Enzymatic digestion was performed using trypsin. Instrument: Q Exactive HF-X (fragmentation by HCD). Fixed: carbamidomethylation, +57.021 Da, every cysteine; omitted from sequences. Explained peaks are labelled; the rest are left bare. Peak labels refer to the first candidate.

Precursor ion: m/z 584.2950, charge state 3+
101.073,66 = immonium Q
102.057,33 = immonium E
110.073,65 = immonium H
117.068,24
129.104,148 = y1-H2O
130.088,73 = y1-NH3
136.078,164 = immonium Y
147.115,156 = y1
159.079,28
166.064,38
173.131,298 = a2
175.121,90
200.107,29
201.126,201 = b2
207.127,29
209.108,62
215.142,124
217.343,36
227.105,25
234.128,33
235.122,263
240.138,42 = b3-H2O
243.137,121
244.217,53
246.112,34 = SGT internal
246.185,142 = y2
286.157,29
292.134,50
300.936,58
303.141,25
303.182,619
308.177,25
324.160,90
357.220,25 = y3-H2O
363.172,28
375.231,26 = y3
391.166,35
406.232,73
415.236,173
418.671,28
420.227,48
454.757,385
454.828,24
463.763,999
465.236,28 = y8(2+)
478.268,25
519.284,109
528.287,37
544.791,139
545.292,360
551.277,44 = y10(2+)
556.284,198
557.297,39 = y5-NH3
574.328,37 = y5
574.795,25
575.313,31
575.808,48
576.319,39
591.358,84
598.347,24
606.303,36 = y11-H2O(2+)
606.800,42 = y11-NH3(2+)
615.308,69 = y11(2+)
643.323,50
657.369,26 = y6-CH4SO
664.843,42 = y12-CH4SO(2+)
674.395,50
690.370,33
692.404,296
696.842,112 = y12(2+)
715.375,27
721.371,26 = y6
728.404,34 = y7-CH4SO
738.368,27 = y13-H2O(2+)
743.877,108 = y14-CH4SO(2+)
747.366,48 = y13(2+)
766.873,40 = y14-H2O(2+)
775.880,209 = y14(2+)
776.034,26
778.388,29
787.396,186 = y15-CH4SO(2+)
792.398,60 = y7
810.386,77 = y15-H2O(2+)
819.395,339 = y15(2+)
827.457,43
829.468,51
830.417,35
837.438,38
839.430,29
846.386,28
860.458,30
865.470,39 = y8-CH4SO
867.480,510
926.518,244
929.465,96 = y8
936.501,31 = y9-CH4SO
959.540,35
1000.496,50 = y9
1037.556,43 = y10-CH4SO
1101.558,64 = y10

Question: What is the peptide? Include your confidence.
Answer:
#1 ISGTYQTAHAM[Oxidation]AQEVK, 0.99